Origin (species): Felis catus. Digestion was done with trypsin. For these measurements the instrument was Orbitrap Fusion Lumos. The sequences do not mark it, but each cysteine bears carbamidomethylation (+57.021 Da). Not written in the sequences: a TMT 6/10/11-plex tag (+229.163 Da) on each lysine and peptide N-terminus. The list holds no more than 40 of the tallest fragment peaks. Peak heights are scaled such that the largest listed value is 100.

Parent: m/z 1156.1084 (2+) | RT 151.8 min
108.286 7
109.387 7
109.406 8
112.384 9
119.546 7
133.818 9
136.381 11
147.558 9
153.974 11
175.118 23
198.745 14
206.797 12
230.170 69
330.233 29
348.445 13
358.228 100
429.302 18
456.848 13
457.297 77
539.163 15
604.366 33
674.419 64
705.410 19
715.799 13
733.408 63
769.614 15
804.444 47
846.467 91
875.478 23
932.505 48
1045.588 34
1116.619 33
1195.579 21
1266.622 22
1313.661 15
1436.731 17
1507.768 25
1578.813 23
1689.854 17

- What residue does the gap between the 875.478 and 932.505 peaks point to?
  The spacing of 57.027 matches glycine (G), whose residue mass is 57.021.

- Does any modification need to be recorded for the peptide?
  The answer is no.

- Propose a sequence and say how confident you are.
  QVFEAAGLAFSDGDVLTSVR
Estimated probability: 0.99

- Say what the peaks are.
  175.118: y1
230.170: whole tag
330.233: a1
358.228: b1
429.302: a2
457.297: b2
604.366: b3
674.419: y6
705.410: a4
733.408: b4
804.444: b5
846.467: y8
875.478: b6
932.505: b7
1045.588: b8
1116.619: b9
1195.579: y11
1266.622: y12
1436.731: y14
1507.768: y15
1578.813: y16
1689.854: y17-18

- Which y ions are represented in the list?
  y1, y6, y8, y11, y12, y14, y15 and y16.

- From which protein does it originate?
  C4a anaphylatoxin (A0ABI7YU38), residues 749 to 768.

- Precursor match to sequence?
  The m/z calculates to 1156.1102, so the error is -1.6 ppm.